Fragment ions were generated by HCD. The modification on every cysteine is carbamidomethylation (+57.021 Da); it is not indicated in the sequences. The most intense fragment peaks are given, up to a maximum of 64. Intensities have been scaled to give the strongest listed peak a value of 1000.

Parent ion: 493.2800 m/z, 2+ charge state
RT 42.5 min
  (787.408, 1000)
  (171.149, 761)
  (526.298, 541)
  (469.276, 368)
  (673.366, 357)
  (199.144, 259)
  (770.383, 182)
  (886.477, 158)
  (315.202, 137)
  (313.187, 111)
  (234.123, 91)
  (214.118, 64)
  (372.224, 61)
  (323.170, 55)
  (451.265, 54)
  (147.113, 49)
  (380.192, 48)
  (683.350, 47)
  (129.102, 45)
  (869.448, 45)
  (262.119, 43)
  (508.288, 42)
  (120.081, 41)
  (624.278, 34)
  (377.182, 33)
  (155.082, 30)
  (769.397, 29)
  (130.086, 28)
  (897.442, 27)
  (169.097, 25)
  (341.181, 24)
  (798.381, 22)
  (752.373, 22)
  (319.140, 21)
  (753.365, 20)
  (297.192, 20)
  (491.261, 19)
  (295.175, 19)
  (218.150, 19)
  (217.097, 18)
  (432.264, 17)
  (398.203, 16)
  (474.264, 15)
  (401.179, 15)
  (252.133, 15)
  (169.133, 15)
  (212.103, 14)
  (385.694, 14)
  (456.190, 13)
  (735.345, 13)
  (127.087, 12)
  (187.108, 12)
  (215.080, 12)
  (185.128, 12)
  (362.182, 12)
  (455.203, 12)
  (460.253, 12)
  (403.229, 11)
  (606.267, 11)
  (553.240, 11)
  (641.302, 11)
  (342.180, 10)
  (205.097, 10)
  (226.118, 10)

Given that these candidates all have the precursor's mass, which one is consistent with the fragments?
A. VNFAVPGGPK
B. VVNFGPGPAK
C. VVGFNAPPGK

Candidate B, VVNFGPGPAK. Matched fragment ions of the b and y series: 4 for A, 12 for B and 6 for C.

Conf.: 90%
Assigned peaks: {"y8": 787.408, "a2": 171.149, "y6": 526.298, "y5": 469.276, "y7": 673.366, "b2": 199.144, "y8-NH3": 770.383, "y9": 886.477, "y3": 315.202, "b3": 313.187, "internal NF-CO": 234.123, "internal VN": 214.118, "y4": 372.224, "internal PGPA": 323.170, "y1": 147.113, "y1-H2O": 129.102, "y9-NH3": 869.448, "internal NF": 262.119, "immonium F": 120.081, "internal GP": 155.082, "y1-NH3": 130.086, "internal PA": 169.097, "internal NFG": 319.140, "y3-H2O": 297.192, "b3-H2O": 295.175, "y2": 218.150, "internal PGP": 252.133, "internal GPG": 212.103, "y8-NH3++": 385.694, "internal GP-CO": 127.087, "b4": 460.253, "internal FG": 205.097, "internal GPA": 226.118}